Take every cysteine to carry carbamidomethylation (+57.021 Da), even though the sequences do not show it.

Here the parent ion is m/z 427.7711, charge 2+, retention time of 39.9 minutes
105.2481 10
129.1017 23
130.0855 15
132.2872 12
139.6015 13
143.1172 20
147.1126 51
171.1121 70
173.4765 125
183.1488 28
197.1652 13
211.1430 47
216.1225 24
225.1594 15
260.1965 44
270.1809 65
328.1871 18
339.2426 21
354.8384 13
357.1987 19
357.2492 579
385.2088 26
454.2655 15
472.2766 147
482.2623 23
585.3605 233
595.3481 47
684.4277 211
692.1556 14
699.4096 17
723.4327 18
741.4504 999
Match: IGVLDPLK
Assignment confidence: high
Elemental formula: C40H71N9O11
Intensity explained: 89%
Bonds covered: 7 of 7
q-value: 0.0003
Protein match: Hsp60-like protein (mcp60, B6JVZ9)
Position in protein: 527-534
Residues the ladder does not order: none
Interpreted peaks: 741.4504 -> y7+, 357.2492 -> y3+, 585.3605 -> y5+, 684.4277 -> y6+, 472.2766 -> y4+, 171.1121 -> b2+, 270.1809 -> b3+, 147.1126 -> y1+, 595.3481 -> b6+, 211.1430 -> internal-PL, 260.1965 -> y2+, 183.1488 -> internal-PL-CO, 385.2088 -> internal-GVLD, 129.1017 -> y1-H2O+, 143.1172 -> a2+, 328.1871 -> internal-VLD, 723.4327 -> y7-H2O+, 454.2655 -> y4-H2O+, 130.0855 -> y1-NH3+

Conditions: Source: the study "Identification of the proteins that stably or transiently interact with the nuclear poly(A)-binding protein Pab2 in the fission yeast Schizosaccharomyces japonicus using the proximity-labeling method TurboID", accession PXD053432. The biological source of the sample is Schizosaccharomyces japonicus. The sample: material: vegetative cells; genotype: Pab2-TurboID fusion; treatment: bait: Pab2-TurboID proximity labeling; extract: streptavidin enrichment of biotinylated proteins. Protease used: trypsin. Peptides were fragmented with HCD and the spectra were recorded on Orbitrap Fusion.